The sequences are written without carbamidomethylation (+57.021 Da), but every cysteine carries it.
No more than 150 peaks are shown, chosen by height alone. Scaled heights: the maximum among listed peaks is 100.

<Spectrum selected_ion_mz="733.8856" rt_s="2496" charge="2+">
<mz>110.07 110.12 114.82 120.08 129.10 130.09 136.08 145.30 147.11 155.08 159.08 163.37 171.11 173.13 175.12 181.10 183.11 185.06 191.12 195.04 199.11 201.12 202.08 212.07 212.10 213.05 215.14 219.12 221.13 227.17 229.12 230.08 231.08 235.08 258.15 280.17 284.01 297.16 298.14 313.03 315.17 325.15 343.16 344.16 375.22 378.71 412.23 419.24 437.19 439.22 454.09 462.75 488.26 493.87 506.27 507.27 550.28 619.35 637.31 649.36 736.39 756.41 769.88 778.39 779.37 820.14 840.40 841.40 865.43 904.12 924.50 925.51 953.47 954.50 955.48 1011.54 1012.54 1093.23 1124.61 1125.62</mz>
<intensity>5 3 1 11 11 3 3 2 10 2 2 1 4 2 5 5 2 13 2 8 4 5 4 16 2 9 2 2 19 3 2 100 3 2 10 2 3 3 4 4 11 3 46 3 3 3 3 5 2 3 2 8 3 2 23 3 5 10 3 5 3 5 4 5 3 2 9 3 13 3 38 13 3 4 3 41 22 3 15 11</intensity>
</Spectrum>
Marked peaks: y1 (147.11) | y3 (375.22) | y4 (506.27) | y5 (619.35) | y6 (756.41) | y6++ (378.71) | y8 (924.50) | y8++ (462.75) | y9 (1011.54) | y10 (1124.61) | b2 (230.08) | b3 (343.16) | y1-H2O (129.10) | y1-NH3 (130.09) | y2-H2O (258.15) | y4-H2O (488.26) | b2-H2O (212.07) | b2-NH3 (213.05) | b3-H2O (325.15) | b4-NH3 (439.22) | a2 (202.08) | a3 (315.17) | internal LS-CO (173.13) | internal LS-H2O (183.11) | internal LS (201.12) | internal LL (227.17) | internal N[Deamidated]L (229.12) | internal PAHI (419.24) | internal PAHIM (550.28) | immonium H (110.07) | b2 isotope (231.08) | b3 isotope (344.16) | y4 isotope (507.27) | y8 isotope (925.51) | y9 isotope (1012.54) | y10 isotope (1125.62)
Putative peptide: NN[Deamidated]LLSPAHIMVEK (0.65); alternatively N[Deamidated]NLLSPAHIMVEK (0.25)
Protein match: RCC1 and BTB domain-containing protein 1 (RCBTB1, Q8NDN9)
Location: 271-283

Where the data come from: organism=Homo sapiens. Peptides were produced with trypsin as the protease. Fragmentation | HCD.